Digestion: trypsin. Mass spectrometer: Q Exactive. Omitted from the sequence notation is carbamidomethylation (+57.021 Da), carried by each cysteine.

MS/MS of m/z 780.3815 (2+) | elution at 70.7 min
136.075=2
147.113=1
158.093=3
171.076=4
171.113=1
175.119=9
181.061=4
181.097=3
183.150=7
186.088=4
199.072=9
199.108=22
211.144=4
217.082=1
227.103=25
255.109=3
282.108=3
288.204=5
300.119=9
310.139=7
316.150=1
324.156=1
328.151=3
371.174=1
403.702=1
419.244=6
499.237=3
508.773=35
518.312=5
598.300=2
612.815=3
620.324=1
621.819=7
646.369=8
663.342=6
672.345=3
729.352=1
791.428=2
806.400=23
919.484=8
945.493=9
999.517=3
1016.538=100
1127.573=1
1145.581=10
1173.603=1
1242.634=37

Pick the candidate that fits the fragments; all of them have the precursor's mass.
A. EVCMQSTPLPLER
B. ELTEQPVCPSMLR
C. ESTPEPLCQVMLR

C = ESTPEPLCQVMLR. Series b and y, matched ions: 1 for A, 3 for B and 15 for C.

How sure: almost certain, 99%
Annotated peaks: 158.093: y1-NH3, 171.113: internal TP-CO, 175.119: y1, 181.097: internal TP-H2O, 183.150: internal PL-CO, 199.072: b2-H2O, 199.108: internal TP, 211.144: internal PL, 217.082: b2, 227.103: internal PE, 288.204: y2, 300.119: b3-H2O, 310.139: internal TPE-H2O, 324.156: internal PEP, 328.151: internal TPE, 371.174: internal PLC, 403.702: y6^2, 419.244: y3, 499.237: internal PLCQ, 508.773: y8^2, 518.312: y4, 598.300: internal PLCQV, 612.815: y10-H2O^2, 621.819: y10^2, 646.369: y5, 663.342: y11-H2O^2, 672.345: y11^2, 806.400: y6, 919.484: y7, 999.517: y8-NH3, 1016.538: y8, 1127.573: y9-H2O, 1145.581: y9, 1242.634: y10